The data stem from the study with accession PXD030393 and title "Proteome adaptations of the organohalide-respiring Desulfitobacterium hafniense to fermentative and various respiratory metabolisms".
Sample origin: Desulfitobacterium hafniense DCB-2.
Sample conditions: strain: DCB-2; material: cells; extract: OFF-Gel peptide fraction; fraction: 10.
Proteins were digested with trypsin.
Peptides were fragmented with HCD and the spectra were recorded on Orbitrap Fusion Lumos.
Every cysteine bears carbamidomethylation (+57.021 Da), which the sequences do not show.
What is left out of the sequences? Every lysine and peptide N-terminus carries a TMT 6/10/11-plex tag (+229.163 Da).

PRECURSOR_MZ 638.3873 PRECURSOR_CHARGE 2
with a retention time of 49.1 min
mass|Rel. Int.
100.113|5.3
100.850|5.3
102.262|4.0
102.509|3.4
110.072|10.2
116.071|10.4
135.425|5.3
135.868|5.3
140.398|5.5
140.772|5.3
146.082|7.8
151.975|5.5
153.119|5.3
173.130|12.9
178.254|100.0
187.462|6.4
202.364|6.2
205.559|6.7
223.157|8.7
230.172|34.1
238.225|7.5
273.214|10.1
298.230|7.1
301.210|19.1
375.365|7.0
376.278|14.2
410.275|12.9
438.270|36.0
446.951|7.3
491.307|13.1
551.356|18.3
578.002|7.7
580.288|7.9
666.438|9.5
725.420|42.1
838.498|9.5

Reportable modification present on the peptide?
No, none to report.

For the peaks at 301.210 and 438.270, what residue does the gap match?
A gap of 137.060 fits histidine (H), residue mass 137.059.

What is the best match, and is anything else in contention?
AHLPHDK (95%)

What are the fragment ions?
110.072 H immonium
230.172 tag ion
273.214 a1
301.210 b1
376.278 y1
410.275 a2
438.270 b2
491.307 y2
551.356 b3
725.420 y4
838.498 y5

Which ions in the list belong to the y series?
y1, y2, y4 and y5.